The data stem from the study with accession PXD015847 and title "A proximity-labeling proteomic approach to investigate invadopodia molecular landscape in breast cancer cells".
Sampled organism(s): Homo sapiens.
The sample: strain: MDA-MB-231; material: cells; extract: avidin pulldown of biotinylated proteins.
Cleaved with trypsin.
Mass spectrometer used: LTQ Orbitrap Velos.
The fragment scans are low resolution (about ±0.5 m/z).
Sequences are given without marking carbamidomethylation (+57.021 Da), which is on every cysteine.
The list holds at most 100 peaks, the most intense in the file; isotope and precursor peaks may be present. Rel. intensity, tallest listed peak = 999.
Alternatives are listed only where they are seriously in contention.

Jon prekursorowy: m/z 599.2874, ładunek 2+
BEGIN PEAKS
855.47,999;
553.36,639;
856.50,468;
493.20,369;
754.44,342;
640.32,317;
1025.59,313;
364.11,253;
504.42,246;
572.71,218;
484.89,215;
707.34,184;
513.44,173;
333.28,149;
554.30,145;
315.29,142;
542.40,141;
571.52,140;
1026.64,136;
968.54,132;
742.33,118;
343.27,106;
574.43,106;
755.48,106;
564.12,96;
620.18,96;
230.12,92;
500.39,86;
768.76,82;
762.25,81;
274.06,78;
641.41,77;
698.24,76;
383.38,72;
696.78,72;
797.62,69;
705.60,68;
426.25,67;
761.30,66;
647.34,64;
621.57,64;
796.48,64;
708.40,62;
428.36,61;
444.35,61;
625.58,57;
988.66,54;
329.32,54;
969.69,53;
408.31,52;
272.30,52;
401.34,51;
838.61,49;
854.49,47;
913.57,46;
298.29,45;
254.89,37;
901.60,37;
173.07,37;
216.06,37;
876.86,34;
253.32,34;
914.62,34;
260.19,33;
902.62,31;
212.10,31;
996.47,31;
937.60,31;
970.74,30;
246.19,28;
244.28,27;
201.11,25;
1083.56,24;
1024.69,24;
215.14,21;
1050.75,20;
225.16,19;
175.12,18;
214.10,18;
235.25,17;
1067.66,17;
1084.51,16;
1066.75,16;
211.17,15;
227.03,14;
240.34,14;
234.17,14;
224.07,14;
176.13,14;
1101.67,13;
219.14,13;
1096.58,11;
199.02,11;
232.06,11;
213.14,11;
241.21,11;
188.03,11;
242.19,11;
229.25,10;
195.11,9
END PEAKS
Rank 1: TAGITNFCSAR
How sure: 0.99
Close rivals: none
Modified residues: only the fixed ones
Calculated monoisotopic mass: 1196.5608 Da
Intensity explained: 51%
Cleavages seen: 8 of 10
Order taken from the database: T1-A2, A10-R11
Peak identities: [(173.07, "b2"), (212.10, "b3-18"), (230.12, "b3"), (246.19, "y2"), (315.29, "a4 or y3-18"), (333.28, "y3"), (343.27, "b4"), (426.25, "b5-18"), (428.36, "y7^2"), (444.35, "b5"), (484.89, "y8^2"), (493.20, "y4"), (504.42, "y9-18^2"), (513.44, "y9^2"), (640.32, "y5"), (641.41, "y5 iso1"), (754.44, "y6"), (755.48, "y6 iso1"), (855.47, "y7"), (856.50, "y7 iso1"), (968.54, "y8"), (969.69, "y8 iso1"), (1025.59, "y9"), (1026.64, "y9 iso1")]